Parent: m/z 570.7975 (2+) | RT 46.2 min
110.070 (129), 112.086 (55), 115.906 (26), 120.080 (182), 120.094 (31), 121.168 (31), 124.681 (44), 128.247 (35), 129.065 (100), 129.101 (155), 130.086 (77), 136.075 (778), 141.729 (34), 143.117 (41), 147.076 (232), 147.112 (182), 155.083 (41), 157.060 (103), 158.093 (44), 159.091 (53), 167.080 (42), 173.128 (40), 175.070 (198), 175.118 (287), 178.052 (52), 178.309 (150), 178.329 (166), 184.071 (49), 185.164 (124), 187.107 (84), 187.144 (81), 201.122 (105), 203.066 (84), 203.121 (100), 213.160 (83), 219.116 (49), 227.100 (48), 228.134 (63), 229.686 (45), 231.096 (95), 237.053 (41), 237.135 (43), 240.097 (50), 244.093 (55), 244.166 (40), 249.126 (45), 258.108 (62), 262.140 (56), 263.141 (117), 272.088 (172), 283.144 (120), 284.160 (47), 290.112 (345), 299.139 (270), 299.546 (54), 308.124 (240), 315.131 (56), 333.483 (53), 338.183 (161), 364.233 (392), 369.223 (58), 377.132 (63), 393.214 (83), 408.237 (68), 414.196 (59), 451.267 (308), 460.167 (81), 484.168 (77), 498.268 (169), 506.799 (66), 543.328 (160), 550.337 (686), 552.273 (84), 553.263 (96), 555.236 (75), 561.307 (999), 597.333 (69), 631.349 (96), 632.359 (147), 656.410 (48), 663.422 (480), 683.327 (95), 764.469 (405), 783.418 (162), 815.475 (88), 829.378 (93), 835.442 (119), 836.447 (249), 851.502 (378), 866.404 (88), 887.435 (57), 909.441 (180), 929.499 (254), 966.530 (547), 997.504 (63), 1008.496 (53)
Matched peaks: 175.118 -> y1 | 338.183 -> y2 | 451.267 -> y3 | 550.337 -> y4 | 663.422 -> y5 | 764.469 -> y6 | 851.502 -> y7 | 966.530 -> y8 | 175.070 -> b2 | 377.132 -> b4 | 158.093 -> y1-17 | 157.060 -> b2-18 | 272.088 -> b3-18 | 460.167 -> b5-18 | 147.076 -> a2 | 112.086 -> R-17 immonium | 136.075 -> Y immonium
Top hit: SSDSTIVLYR
Probability: 99%
Modifications: none; Theoretical neutral mass: 1139.5823 Da; Bonds covered: 8 of 9; Termini: one end was not made by the enzyme; Stretches of unproven order: none

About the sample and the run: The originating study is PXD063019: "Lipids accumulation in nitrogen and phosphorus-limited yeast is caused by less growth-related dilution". Species in the dataset: Yarrowia lipolytica and Rhodotorula toruloides. Sample conditions: strain: IFO0880; material: cells; method: label-free data-dependent acquisition, Orbitrap Fusion Lumos. Digest: trypsin. Fragmentation used: HCD.